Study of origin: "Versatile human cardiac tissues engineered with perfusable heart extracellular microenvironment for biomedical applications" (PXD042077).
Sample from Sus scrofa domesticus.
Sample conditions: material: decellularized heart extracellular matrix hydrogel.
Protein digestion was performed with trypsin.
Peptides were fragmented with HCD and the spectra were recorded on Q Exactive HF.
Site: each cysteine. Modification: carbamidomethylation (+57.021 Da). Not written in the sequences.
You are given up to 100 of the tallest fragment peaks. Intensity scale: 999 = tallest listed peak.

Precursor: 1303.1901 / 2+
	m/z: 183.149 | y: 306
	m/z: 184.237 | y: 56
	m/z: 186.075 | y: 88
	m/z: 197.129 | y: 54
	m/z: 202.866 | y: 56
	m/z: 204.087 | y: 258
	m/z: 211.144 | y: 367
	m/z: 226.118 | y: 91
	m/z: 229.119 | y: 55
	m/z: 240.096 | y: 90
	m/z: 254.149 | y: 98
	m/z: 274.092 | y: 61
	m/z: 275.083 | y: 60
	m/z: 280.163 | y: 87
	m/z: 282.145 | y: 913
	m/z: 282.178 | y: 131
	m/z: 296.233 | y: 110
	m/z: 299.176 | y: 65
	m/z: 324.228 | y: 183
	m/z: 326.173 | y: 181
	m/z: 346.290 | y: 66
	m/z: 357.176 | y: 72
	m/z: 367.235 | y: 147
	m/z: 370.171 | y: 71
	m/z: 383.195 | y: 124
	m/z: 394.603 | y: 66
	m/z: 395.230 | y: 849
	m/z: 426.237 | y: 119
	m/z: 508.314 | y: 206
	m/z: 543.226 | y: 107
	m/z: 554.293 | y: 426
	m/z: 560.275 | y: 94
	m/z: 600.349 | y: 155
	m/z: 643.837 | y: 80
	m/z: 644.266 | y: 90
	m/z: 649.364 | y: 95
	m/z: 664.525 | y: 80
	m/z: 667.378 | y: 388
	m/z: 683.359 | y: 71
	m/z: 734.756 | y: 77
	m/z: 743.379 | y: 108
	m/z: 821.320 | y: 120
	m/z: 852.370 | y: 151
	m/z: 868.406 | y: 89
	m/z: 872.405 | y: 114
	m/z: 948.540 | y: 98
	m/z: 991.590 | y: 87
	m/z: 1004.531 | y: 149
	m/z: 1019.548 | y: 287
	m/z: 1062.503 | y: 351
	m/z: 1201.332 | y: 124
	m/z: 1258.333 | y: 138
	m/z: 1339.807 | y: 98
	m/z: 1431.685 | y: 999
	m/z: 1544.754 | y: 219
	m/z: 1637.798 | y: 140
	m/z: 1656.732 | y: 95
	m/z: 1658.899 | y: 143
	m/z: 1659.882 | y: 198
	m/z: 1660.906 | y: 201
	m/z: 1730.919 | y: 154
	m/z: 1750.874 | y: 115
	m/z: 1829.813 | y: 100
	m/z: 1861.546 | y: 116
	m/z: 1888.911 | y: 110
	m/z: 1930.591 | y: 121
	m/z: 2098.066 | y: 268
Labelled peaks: y4 (560.28), y6 (852.37), y8 (1062.50), y12 (1431.69), y13 (1544.75), y18 (2098.07), b3 (282.15), b4 (395.23), b5 (508.31), a3 (254.15), a4 (367.24), internal PLI (324.23), internal PTGN (370.17), internal PLSQ (426.24), internal PLSQQ (554.29), internal PLSQQI (667.38)
Suggested sequence: [Acetyl]-AAPLIPLSQQIPTGNPLYESYYK 90%
Mods: acetylation on the N-terminus | Molecular formula: C122H185N27O36 | Calculated monoisotopic mass: 2604.3476 Da | Mass error: +6.9 ppm | Explained intensity: 47% | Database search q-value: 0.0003 | Measured neutral mass: 2604.366 Da